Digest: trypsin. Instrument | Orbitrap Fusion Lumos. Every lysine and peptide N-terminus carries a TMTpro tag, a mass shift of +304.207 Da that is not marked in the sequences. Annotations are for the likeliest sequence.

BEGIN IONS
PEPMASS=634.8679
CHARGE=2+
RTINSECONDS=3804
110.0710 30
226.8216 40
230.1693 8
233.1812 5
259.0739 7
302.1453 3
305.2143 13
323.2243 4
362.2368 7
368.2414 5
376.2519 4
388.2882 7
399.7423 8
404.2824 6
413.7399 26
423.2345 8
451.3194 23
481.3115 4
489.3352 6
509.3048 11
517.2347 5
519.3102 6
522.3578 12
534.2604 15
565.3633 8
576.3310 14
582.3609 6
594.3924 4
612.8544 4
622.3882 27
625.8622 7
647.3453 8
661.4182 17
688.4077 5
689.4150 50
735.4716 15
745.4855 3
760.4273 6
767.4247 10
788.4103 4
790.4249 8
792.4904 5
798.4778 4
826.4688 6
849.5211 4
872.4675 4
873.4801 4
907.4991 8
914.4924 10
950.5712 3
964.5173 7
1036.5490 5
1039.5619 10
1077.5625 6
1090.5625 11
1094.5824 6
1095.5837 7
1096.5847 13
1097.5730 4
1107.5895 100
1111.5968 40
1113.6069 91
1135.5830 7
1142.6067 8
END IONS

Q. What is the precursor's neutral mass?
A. From (m/z − 1.00728) × 2 we get 1267.721 Da.

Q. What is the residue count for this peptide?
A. Residue count: 10.

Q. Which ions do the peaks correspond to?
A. {"y3-NH3": 302.1453, "whole tag": 305.2143, "b1": 362.2368, "a2": 481.3115, "b2": 509.3048, "y6-NH3": 517.2347, "y6": 534.2604, "a3": 594.3924, "b3": 622.3882, "prec-H2O++": 625.8622, "y7": 647.3453, "b4": 735.4716, "y8": 760.4273, "b5": 792.4904, "b6": 849.5211, "y9": 907.4991, "b7": 950.5712}

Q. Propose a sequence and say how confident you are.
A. GFLIGGTSGR - very high, 99%
Further peaks fit a co-eluting peptide: VDGLHYFSDNK, charge 3, m/z 635.01; its peaks: y1 451.3194, b2 519.3102, y2 565.3633, b3 576.3310, b4 689.4150, y4 767.4247, b5 826.4688, y5 914.4924